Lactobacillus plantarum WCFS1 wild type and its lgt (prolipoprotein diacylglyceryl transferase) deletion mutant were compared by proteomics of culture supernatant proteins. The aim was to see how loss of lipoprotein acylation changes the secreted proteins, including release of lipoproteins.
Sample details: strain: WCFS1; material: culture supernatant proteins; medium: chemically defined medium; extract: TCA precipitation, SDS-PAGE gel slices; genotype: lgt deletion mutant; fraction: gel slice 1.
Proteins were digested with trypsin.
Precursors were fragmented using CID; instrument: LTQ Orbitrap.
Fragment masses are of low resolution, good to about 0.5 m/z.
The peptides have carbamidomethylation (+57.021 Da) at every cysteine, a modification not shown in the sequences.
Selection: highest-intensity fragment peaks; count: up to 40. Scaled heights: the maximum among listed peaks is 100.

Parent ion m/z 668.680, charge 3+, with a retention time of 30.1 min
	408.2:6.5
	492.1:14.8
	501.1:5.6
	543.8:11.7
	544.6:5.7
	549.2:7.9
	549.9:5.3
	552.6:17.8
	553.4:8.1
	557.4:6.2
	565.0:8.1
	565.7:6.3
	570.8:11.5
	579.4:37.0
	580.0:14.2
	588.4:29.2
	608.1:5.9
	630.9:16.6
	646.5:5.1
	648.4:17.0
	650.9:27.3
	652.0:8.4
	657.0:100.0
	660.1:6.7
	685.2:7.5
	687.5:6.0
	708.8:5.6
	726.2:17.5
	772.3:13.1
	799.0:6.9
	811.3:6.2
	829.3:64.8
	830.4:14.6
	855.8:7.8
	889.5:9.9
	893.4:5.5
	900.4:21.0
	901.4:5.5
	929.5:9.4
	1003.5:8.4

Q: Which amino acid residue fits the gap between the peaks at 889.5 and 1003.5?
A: The observed gap, 114.0, agrees with the residue mass of asparagine (N), 114.0.

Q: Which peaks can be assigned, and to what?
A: [(408.2, "y3"), (685.2, "y5"), (772.3, "y6"), (829.3, "y7"), (900.4, "y8"), (501.1, "y9(2+)"), (889.5, "b8"), (1003.5, "b9"), (552.6, "b10(2+)"), (588.4, "b11(2+)"), (799.0, "b15(2+)"), (929.5, "b17(2+)"), (811.3, "y7-H2O"), (549.2, "y10-H2O(2+)"), (630.9, "y11-H2O(2+)"), (543.8, "b10-H2O(2+)"), (579.4, "b11-H2O(2+)"), (830.4, "y7+i"), (901.4, "y8+i")]

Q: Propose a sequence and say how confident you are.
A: SNLKGIIYNTAGSNYNFK (prob. 0.99)

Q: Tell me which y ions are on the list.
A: y3, y5, y6, y7, y8 and y9.

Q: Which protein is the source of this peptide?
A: Oligopeptide ABC transporter, substrate binding protein (oppA, F9UN51), residues 525 to 542.

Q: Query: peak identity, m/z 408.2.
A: m/z: 408.2 | Ion: y3 | Description: the last 3 residues (NFK), charge 1+

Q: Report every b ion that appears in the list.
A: b8, b9, b10, b11, b15 and b17.